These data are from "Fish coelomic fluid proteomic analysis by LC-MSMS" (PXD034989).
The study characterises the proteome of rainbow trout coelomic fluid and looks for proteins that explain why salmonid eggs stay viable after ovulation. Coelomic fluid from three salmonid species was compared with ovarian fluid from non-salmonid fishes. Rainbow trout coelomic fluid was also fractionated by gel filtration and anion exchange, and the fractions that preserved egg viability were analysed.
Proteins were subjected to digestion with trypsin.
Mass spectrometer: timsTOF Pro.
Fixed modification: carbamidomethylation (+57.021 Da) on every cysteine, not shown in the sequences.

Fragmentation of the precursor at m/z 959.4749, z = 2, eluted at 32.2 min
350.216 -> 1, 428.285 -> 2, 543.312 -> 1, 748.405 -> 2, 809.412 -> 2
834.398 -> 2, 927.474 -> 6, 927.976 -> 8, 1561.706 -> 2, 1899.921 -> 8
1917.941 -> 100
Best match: HLVANNVDM(ox)VHEDAPLK - 90%
Modified residues: oxidation on M9 | Formula: C82H132N24O27S | Calculated mass: 1916.9414 Da | Precursor error: -3.2 ppm | Backbone bonds with an ion: 7 of 16 | Observed mass: 1916.935 Da | Residues the ladder does not order: H1-L2, A4-V7, D8-V10, H11-E12, P15-K17
Fragment assignments: 350.216 b3; 428.285 y4; 543.312 y5; 748.405 b7; 809.412 y7; 834.398 y15^2+; 927.474 precursor-CH4SO^2+; 927.976 precursor-CH4SO^2+ isotope; 1561.706 b14; 1917.941 precursor